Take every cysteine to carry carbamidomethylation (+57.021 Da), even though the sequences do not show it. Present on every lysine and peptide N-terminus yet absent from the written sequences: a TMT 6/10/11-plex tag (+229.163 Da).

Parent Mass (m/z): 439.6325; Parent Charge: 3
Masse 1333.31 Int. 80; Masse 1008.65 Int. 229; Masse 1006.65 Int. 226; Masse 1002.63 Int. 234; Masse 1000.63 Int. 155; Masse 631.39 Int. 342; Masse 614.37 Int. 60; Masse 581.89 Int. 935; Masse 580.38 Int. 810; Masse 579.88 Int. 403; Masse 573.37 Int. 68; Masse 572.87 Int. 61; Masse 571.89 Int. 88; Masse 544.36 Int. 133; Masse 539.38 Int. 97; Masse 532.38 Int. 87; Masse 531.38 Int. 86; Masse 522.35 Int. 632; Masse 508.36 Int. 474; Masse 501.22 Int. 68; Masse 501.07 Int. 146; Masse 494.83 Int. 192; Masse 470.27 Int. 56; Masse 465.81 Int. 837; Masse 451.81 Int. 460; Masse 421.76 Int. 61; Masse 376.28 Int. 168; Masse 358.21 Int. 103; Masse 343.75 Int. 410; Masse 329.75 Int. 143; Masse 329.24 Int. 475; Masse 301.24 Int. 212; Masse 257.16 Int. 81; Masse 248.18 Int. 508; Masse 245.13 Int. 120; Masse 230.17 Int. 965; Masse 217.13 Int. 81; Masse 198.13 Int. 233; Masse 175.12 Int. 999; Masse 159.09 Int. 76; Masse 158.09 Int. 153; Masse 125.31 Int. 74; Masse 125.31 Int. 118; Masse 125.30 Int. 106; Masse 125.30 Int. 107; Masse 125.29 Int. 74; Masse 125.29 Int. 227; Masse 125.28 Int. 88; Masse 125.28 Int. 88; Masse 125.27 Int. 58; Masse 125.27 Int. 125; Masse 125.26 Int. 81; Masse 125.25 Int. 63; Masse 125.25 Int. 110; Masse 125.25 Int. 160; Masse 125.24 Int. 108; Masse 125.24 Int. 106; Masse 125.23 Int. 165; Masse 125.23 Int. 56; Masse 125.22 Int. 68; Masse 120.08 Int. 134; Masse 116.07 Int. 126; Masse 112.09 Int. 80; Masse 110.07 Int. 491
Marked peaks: 175.12 y1 +R, 631.39 y5, 494.83 y6^2 +K, 329.24 b1 +V, 343.75 b2^2 +K, 465.81 b4^2 +PF, 522.35 b5^2 +L, 571.89 b6^2 +V, 158.09 y1-NH3, 257.16 y2-NH3, 614.37 y5-NH3, 301.24 a1, 358.21 internal PFL, 112.09 immonium R-NH3, 120.08 immonium F, 230.17 intact tag
Call: VKPFLVR
P(correct): 98%
Calculated mass: 1315.8746 Da | Bonds covered: 5 of 6 | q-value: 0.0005 | Taxon: Gadus morhua

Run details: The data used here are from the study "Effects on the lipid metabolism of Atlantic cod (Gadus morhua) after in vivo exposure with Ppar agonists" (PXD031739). Source species: Gadus morhua. Recorded for this sample: material: liver. The digesting enzyme was trypsin. Spectra were acquired by HCD fragmentation; the instrument was Q Exactive.